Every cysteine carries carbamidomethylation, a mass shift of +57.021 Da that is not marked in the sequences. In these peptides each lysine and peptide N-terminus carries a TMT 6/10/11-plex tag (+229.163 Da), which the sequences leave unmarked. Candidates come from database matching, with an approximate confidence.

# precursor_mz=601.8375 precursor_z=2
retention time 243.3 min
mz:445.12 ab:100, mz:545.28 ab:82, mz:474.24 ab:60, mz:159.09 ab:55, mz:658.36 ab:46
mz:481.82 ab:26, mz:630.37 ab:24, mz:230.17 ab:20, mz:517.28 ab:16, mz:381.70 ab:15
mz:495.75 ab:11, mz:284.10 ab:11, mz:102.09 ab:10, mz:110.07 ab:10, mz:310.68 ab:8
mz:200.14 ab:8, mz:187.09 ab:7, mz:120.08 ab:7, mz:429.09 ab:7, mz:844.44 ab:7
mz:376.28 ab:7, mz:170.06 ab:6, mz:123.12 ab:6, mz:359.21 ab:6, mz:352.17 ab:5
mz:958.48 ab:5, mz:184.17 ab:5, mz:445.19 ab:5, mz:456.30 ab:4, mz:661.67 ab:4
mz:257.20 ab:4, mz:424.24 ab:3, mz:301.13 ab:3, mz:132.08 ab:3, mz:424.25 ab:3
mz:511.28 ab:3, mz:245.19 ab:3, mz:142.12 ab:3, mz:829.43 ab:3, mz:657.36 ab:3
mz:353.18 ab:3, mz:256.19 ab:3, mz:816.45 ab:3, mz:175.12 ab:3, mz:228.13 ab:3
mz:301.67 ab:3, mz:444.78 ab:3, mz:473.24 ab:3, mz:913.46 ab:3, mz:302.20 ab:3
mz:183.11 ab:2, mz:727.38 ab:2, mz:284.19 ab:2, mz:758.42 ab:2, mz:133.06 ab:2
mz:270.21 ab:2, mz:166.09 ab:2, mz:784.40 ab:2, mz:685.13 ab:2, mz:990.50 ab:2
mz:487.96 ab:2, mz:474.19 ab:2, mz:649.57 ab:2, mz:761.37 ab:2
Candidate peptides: {"EDAIWNLL": "probable, 95%"}
PTMs: only the fixed ones
Error: +4.9 ppm
Protein: Lactotransferrin (LTF, P02788)
Location: 283-290
Peptide ends: one end was not made by the enzyme
Fragment ions: immonium W 159.09; int. NL-28 200.14; int. NL 228.13; tag ion 230.17; y2 245.19; int. WN 301.13; b1 359.21; b2 474.24; a3 517.28; b3 545.28; a4 630.37; b4 658.36; a5 816.45; b5 844.44; b6 958.48

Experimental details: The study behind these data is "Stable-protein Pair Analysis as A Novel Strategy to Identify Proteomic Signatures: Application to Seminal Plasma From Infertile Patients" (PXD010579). This one is from Homo sapiens. The sample was digested using trypsin. Instrument and fragmentation method: LTQ Orbitrap Velos, HCD.